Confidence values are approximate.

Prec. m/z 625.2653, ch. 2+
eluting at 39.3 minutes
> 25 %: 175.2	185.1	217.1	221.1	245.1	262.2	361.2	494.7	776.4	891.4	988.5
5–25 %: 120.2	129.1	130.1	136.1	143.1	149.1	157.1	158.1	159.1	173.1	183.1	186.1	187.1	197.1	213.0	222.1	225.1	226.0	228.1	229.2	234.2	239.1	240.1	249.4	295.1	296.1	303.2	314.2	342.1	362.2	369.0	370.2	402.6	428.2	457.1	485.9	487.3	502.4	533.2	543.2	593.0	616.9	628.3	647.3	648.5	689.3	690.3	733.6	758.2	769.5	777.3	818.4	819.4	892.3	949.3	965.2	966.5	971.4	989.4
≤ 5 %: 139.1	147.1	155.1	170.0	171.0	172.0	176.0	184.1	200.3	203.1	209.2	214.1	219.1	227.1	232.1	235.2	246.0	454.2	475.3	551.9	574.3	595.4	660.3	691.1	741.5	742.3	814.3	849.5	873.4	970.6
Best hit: FNPDENGDWR (very high, 99%)
PTMs: none | Error: +0.1 ppm | Share of listed intensity explained: 46% | Cleavages seen: 7 of 9 | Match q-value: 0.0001 | Measured neutral mass: 1248.516 Da
Explained peaks: y_1 = 175.2, y_2 = 361.2, y_4 = 533.2, y_5 = 647.3, y_6 = 776.4, y_7 = 891.4, y_8 = 988.5, y_8 2+ = 494.7, b_2 = 262.2, y_7-H2O = 873.4, y_8-NH3 = 971.4, y_8-H2O 2+ = 485.9, b_2-NH3 = 245.1, b_3-NH3 = 342.1, a_2 = 234.2, a_6 = 689.3, imm W = 159.1, y_2 M+1 = 362.2, y_5 M+1 = 648.5, y_6 M+1 = 777.3, y_7 M+1 = 892.3, y_8 M+1 = 989.4

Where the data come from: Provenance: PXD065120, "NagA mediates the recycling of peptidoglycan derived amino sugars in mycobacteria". Origin (species): Mycolicibacterium smegmatis. Proteins were digested with trypsin. The mass spectrometer used for acquisition was Orbitrap Fusion. The fragment scans are low resolution (about ±0.5 m/z).